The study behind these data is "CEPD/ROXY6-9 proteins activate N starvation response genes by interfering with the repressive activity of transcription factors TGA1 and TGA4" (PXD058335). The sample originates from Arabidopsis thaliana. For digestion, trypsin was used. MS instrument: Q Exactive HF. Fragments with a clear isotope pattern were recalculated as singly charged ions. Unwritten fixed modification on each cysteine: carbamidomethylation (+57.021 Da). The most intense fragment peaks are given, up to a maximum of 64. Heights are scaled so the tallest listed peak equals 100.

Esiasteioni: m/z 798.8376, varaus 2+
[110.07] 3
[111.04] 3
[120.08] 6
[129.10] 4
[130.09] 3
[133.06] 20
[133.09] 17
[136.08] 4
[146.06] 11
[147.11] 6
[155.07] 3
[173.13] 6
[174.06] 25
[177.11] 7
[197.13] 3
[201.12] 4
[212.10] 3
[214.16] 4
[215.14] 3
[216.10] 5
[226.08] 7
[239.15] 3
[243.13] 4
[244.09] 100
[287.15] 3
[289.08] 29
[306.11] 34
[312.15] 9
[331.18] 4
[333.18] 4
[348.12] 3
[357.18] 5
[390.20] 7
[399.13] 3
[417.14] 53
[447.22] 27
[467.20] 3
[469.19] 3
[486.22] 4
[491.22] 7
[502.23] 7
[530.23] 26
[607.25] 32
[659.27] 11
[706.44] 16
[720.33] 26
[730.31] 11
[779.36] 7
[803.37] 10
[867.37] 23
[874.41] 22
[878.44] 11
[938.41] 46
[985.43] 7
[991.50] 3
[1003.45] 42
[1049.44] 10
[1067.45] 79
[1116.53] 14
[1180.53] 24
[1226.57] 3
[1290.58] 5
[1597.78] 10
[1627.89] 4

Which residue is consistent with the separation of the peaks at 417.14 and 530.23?
Gap: 113.09 | Match: leucine or isoleucine (L/I) | Residue mass: 113.08

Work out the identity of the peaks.
129.10  y1-H2O
130.09  y1-NH3
146.06  a1
147.11  y1
174.06  b1
215.14  int IE-CO
216.10  int DQ-CO
243.13  int IE
244.09  int DQ
289.08  b2
333.18  y3
348.12  int EAM[+15.9949]
357.18  int DQI
390.20  y4
399.13  b3-H2O
417.14  b3
447.22  y5
486.22  int DQIE
502.23  a4
530.23  b4
607.25  y6
659.27  b5
720.33  y7
730.31  b6
803.37  y8-CH4SO
867.37  y8
874.41  y9-CH4SO
938.41  y9
1003.45  y10-CH4SO
1049.44  y10-H2O
1067.45  y10
1116.53  y11-CH4SO
1180.53  y11
1290.58  y12-H2O

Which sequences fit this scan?
[+42.0106]-MDQIEAM[+15.9949]LCGGGEK
Est. probability: 0.99

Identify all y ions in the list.
y1, y3, y4, y5, y6, y7, y8, y9, y10 and y11.